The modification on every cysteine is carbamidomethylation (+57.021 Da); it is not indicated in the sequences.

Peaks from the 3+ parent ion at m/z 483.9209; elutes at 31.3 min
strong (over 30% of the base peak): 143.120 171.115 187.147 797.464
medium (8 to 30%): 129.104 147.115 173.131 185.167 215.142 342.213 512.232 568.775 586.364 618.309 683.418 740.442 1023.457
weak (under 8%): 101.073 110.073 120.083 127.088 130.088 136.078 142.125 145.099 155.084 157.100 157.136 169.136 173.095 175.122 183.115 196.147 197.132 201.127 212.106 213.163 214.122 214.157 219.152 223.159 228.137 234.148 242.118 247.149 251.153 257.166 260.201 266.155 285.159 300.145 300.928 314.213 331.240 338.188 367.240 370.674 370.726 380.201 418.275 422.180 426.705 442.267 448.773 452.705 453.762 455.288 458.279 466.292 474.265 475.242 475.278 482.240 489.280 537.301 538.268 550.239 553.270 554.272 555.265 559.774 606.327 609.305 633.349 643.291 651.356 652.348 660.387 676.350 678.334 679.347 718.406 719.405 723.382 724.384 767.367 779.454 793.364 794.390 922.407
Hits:
#1 TIVLTEDKQCDK [confident]
Molecular formula: C60H104N16O23S | Monoisotopic mass: 1448.7181 Da | Precursor error: +15.7 ppm | Backbone bonds with an ion: 9 of 11 | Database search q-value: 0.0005 | Source protein: Ribose-phosphate pyrophosphokinase (prs, A0A1D2M0D6) | Residues: 279-290 | Species: Brochothrix thermosphacta | Cleavage: one end was not made by the enzyme
Assignments:
immonium Q	101.07
y1-H2O	129.10
y1-NH3	130.09
y1	147.12
a2	187.15
b2-H2O	197.13
b2	215.14
b3	314.21
y3	422.18
y7-H2O++	452.71
y8++	512.23
y4	550.24
y9-H2O++	559.77
y9++	568.78
y10-H2O++	609.31
y10++	618.31
y5	678.33
y6	793.36
y7	922.41
y8	1023.46

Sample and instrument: Protein cleavage by trypsin. Acquisition: HCD on Q Exactive HF-X.